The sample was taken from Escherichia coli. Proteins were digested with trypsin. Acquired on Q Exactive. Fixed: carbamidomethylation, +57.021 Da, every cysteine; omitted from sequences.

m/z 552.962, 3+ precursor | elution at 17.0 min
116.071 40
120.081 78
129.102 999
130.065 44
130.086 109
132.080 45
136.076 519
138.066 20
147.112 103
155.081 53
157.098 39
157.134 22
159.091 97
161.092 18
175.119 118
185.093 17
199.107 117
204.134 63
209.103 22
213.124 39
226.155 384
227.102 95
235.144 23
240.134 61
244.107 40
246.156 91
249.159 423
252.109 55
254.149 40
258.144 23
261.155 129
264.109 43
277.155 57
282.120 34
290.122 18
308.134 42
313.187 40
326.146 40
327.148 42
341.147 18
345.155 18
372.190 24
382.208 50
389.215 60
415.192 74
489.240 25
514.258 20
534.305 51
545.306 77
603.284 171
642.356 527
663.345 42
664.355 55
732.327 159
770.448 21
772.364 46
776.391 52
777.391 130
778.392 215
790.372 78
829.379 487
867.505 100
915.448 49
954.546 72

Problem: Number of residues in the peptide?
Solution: Residues: 16.

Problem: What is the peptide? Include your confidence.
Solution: KEGWTTSPKPGVQGGK, 99%

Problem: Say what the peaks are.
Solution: 129.10 [y1-18], 130.09 [y1-17], 147.11 [y1], 159.09 [imm(W)], 204.13 [y2], 240.13 [b2-18], 254.15 [internal PGV], 258.14 [b2], 261.16 [y3], 313.19 [internal SPK], 345.16 [internal GWT], 372.19 [y4-17], 382.21 [internal PGVQ], 389.22 [y4], 545.31 [y6], 642.36 [y7], 663.35 [y13-17^2+], 770.45 [y8], 772.36 [b7-18], 790.37 [b7], 867.51 [y9], 954.55 [y10]
Probably co-isolated: LYPENNEAR, 2+, precursor 553.27. Ions: 175.12 [y1], 246.16 [y2], 277.16 [b2], 489.24 [y4], 603.28 [y5], 732.33 [y6], 829.38 [y7]